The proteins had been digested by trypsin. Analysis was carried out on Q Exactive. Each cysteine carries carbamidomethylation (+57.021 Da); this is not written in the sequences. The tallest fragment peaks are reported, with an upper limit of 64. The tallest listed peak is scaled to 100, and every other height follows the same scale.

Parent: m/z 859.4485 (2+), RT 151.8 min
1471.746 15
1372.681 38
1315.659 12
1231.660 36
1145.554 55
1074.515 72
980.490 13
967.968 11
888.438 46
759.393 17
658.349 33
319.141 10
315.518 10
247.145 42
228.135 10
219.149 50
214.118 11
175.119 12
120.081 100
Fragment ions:
  175.119 y_1 +R
  658.349 y_6
  759.393 y_7 +T
  888.438 y_8 +E
  1074.515 y_9 +W
  1145.554 y_10 +A
  1315.659 y_12 +GL
  1372.681 y_13 +G
  1471.746 y_14 +V
  247.145 b_2 +VF
  219.149 a_2
  214.118 VGG internal
  228.135 GGL internal
  120.081 imm. F
Match: VFVGGLAWETPSEGLR (confidence 0.99)
Mods: none
Molecular formula: C79H120N20O23
Theoretical neutral mass: 1716.8835 Da
Matched intensity: 86%
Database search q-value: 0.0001
Residues the ladder does not order: V1-F2, G5-L6, P11-L15